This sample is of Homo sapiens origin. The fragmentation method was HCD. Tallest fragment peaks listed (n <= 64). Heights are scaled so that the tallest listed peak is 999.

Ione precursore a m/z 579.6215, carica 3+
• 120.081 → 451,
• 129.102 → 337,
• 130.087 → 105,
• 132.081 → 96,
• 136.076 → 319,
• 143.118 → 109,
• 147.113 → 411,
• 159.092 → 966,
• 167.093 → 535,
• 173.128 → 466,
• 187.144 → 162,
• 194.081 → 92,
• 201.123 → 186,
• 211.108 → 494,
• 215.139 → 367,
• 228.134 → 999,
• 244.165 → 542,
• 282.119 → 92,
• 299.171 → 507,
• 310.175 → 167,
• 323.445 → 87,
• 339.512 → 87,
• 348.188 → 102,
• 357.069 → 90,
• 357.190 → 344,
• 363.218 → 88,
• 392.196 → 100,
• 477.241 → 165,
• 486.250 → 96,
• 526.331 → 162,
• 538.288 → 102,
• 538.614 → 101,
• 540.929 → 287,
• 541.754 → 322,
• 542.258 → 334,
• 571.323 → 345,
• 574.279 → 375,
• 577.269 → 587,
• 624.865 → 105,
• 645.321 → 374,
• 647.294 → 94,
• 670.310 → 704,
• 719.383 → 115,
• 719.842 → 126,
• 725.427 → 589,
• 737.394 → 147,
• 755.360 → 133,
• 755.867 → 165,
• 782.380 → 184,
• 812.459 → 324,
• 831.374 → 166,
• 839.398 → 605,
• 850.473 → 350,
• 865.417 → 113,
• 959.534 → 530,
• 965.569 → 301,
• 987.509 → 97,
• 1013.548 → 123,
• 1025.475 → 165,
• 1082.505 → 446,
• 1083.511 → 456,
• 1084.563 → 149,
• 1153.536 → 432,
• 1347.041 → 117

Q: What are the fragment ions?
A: 228.134 b(2) | 159.092 imm. W | 670.310 y(12)++ | 839.398 y(8) | 577.269 y(11)++ | 244.165 y(2) | 299.171 b(3) | 211.108 b(2)-NH3 | 1083.511 y(10) isotope | 1082.505 y(10) | 1153.536 y(11) | 147.113 y(1) | 574.279 y(5) | 645.321 y(6) | 357.190 AVW internal | 129.102 y(1)-H2O | 542.258 y(10)++ isotope | 541.754 y(10)++ | 782.380 y(7) | 755.867 y(14)++ isotope | 1025.475 y(9) | 755.360 y(14)++ | 719.842 y(13)++ | 130.087 y(1)-NH3

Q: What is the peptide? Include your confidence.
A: VQAVWAGWGHASENPK, 0.99

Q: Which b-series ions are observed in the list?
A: b2 and b3.

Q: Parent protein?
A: Acetyl-CoA carboxylase 1 (ACACA, Q13085), residues 202 to 217 (not unique: other genes encoding it, 1).

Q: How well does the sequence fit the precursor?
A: Taking 579.6216 as the calculated m/z, the error equals -0.2 ppm.

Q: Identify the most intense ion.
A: That peak, m/z 228.134, is b(2): the first 2 residues (VQ), charge 1+.